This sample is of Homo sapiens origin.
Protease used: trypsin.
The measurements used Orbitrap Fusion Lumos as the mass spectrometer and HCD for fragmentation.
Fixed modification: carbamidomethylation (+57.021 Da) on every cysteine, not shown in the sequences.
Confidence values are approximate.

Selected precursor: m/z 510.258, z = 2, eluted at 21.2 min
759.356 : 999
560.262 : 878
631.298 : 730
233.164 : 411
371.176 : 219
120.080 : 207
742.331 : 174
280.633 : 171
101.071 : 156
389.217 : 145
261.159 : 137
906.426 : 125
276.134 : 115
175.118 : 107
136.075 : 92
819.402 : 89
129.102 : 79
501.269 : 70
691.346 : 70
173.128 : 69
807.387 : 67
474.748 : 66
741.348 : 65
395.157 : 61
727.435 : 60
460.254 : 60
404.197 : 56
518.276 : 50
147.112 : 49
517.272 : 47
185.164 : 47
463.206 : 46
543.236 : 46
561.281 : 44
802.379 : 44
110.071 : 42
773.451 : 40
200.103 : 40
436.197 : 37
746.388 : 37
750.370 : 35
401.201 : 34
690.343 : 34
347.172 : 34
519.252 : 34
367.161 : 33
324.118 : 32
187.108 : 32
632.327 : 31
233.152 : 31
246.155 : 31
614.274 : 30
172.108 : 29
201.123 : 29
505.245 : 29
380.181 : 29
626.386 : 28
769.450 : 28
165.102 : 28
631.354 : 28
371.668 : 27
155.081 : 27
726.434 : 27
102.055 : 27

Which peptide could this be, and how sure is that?
LFQAPCQR
Confidence in the match: very high

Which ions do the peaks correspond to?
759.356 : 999 [y6]
560.262 : 878 [y4]
631.298 : 730 [y5]
233.164 : 411 [a2]
371.176 : 219 [unassigned]
120.080 : 207 [imm(F)]
742.331 : 174 [y6-NH3]
280.633 : 171 [y4++]
101.071 : 156 [imm(Q)]
389.217 : 145 [b3]
261.159 : 137 [b2]
906.426 : 125 [y7]
276.134 : 115 [internal-FQ]
175.118 : 107 [y1]
136.075 : 92 [unassigned]
819.402 : 89 [unassigned]
129.102 : 79 [unassigned]
501.269 : 70 [unassigned]
691.346 : 70 [unassigned]
173.128 : 69 [unassigned]
807.387 : 67 [unassigned]
474.748 : 66 [unassigned]
741.348 : 65 [unassigned]
395.157 : 61 [unassigned]
727.435 : 60 [unassigned]
460.254 : 60 [b4]
404.197 : 56 [unassigned]
518.276 : 50 [unassigned]
147.112 : 49 [unassigned]
517.272 : 47 [unassigned]
185.164 : 47 [unassigned]
463.206 : 46 [y3]
543.236 : 46 [y4-NH3]
561.281 : 44 [unassigned]
802.379 : 44 [unassigned]
110.071 : 42 [unassigned]
773.451 : 40 [unassigned]
200.103 : 40 [internal-QA]
436.197 : 37 [unassigned]
746.388 : 37 [unassigned]
750.370 : 35 [unassigned]
401.201 : 34 [unassigned]
690.343 : 34 [unassigned]
347.172 : 34 [internal-FQA]
519.252 : 34 [unassigned]
367.161 : 33 [unassigned]
324.118 : 32 [unassigned]
187.108 : 32 [unassigned]
632.327 : 31 [unassigned]
233.152 : 31 [unassigned]
246.155 : 31 [unassigned]
614.274 : 30 [y5-NH3]
172.108 : 29 [internal-QA-CO]
201.123 : 29 [unassigned]
505.245 : 29 [unassigned]
380.181 : 29 [y6++]
626.386 : 28 [unassigned]
769.450 : 28 [unassigned]
165.102 : 28 [unassigned]
631.354 : 28 [unassigned]
371.668 : 27 [y6-NH3++]
155.081 : 27 [unassigned]
726.434 : 27 [unassigned]
102.055 : 27 [unassigned]